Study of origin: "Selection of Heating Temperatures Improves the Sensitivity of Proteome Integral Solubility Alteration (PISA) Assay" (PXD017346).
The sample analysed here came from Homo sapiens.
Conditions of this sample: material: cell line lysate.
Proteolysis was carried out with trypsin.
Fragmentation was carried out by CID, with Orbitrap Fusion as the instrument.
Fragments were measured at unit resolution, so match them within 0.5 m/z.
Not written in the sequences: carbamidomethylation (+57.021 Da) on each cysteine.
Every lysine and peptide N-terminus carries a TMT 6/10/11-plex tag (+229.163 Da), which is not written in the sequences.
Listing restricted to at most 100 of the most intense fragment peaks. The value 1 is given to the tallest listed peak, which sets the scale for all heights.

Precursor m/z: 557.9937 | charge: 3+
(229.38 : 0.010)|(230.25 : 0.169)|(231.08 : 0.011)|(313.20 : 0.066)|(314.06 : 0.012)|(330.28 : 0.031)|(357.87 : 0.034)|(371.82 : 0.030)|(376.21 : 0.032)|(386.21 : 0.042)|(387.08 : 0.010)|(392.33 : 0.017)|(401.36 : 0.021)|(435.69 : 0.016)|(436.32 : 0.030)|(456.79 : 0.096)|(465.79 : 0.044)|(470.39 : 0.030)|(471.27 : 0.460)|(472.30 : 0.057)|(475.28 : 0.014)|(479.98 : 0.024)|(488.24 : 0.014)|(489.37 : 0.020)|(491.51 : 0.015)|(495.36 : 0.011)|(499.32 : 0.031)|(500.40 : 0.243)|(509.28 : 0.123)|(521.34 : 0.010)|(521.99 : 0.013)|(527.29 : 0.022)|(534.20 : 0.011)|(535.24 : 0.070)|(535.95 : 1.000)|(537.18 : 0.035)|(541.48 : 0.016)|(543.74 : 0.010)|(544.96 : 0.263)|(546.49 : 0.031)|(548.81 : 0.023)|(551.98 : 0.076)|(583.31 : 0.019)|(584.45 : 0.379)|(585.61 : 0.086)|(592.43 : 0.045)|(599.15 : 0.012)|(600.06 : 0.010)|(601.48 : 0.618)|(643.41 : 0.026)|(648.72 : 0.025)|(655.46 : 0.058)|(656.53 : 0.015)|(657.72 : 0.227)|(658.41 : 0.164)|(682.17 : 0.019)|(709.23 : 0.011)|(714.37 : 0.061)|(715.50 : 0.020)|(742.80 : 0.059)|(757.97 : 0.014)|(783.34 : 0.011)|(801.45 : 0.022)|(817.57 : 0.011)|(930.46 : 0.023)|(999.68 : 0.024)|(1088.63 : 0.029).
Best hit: no confident match
Measured neutral mass: 1670.959 Da